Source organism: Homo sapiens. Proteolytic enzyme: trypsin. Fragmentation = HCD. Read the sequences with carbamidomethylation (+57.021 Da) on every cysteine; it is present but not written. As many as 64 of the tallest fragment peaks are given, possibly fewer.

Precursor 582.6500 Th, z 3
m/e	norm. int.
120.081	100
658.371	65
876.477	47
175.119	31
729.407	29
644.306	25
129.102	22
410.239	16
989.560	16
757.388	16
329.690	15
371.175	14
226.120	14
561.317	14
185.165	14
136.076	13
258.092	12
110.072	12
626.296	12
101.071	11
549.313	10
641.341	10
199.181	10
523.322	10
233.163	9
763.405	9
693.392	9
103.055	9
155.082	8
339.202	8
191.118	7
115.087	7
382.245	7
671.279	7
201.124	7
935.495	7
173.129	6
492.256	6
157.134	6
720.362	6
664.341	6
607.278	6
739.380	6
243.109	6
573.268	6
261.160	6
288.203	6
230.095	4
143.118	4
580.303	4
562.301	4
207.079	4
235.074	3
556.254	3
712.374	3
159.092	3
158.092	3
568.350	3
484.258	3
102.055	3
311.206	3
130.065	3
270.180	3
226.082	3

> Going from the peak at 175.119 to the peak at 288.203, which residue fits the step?
Gap: 113.084 | Match: leucine or isoleucine (L/I) | Residue mass: 113.084

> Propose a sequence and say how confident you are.
M[+15.9949]SPGALAIIFAPCLLR
How sure: 90%
Other contenders: none in contention

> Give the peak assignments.
immonium F = 120.081; int(PG) = 155.082; y_1-NH3 = 158.092; y_1 = 175.119; a_2 = 207.079; int(PGA) = 226.120; int(PC-CO) = 230.095; int(IF-CO) = 233.163; b_2 = 235.074; int(PC) = 258.092; int(IF) = 261.160; y_2 = 288.203; y_5++ = 329.690; int(PGAL) = 339.202; int(PCL) = 371.175; int(PGALA) = 410.239; int(PCLL) = 484.258; int(PGALAI) = 523.322; y_4 = 561.317; b_6 = 573.268; b_7-H2O = 626.296; y_5-NH3 = 641.341; b_7 = 644.306; y_5 = 658.371; b_8-CH4SO = 693.392; y_6-NH3 = 712.374; y_6 = 729.407; b_8-H2O = 739.380; b_8 = 757.388; y_7 = 876.477; y_8 = 989.560

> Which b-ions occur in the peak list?
b2, b6, b7 and b8.

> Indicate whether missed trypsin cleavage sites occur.
The peptide contains none.

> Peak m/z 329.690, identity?
Ion y_5++ is the peak at m/z 329.690: the last 5 residues (PCLLR), charge 2+.